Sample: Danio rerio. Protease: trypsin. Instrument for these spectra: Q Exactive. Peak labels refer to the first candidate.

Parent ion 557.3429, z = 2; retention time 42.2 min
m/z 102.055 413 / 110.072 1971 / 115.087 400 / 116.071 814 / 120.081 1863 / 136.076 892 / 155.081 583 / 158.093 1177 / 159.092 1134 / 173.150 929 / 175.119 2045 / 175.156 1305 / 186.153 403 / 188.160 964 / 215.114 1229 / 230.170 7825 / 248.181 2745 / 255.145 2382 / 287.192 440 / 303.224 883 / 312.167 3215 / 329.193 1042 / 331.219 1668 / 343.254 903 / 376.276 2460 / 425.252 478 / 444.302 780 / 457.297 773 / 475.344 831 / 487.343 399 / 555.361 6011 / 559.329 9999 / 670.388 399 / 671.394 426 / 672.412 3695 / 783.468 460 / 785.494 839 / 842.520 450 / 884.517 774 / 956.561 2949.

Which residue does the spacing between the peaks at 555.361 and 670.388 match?
The residue mass of aspartate (D) is 115.027, which matches the gap of 115.027.

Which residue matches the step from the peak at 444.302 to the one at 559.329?
A difference of 115.027 is observed; it matches aspartate (D), residue mass 115.027.

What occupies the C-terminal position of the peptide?
Arginine, R.

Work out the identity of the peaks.
175.119 y(1) +R
329.193 y(3) +GP
555.361 y(5) +LL
670.388 y(6) +D
783.468 y(7) +L
331.219 b(1) +[TMT6plex]-T
444.302 b(2) +L
559.329 b(3) +D
672.412 b(4) +L
785.494 b(5) +L
842.520 b(6) +G
158.093 y(1)-NH3
255.145 y(2)-NH3
312.167 y(3)-NH3
425.252 y(4)-NH3
303.224 a(1)
155.081 internal GP
230.170 tag ion

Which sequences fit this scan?
[TMT6plex]-TLDLLGPR
Confidence: very high
Other contenders: none found